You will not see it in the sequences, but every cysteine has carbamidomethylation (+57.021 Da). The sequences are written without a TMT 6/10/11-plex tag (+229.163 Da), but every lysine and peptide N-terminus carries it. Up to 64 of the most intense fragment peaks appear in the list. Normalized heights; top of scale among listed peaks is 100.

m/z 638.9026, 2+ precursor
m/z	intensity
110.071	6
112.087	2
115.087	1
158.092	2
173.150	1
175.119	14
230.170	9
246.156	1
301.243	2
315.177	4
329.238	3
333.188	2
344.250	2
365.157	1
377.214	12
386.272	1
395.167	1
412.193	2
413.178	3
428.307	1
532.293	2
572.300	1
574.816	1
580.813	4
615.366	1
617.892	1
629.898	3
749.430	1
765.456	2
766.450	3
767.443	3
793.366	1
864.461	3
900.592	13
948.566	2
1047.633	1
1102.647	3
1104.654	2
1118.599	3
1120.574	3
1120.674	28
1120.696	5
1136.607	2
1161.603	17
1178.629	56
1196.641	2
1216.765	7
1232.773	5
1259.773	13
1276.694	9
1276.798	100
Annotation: 112.087 immonium R-NH3, 158.092 y1-NH3, 175.119 y1, 230.170 cleaved tag, 301.243 a1, 329.238 b1, 377.214 y3, 428.307 b2, 629.898 prec-H2O^2, 900.592 b4, 948.566 y6, 1276.798 prec
Possible identities:
#1 VVKDTTR	85%
Monoisotopic mass: 1275.7916 Da; Mass error: -0.8 ppm; Backbone bonds with an ion: 4 of 6; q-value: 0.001; Source protein: V-type proton ATPase subunit E 1 (ATP6V1E1, P36543); Residues: 105-111

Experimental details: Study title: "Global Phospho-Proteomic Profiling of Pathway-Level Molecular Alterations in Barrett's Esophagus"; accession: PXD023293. Organism of origin: Homo sapiens. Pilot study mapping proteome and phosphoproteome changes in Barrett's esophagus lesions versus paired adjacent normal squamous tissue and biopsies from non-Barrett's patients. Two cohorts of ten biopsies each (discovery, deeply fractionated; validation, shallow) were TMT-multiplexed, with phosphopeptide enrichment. Sample conditions: material: esophageal biopsy; multiplexed: Barrett's esophagus, paired adjacent normal and non-Barrett's control biopsies. Proteins were subjected to digestion with trypsin. The measurements were made on Q Exactive HF-X. These are deconvoluted peaks, so an ion of higher charge, the precursor included, can appear at its 1+ m/z.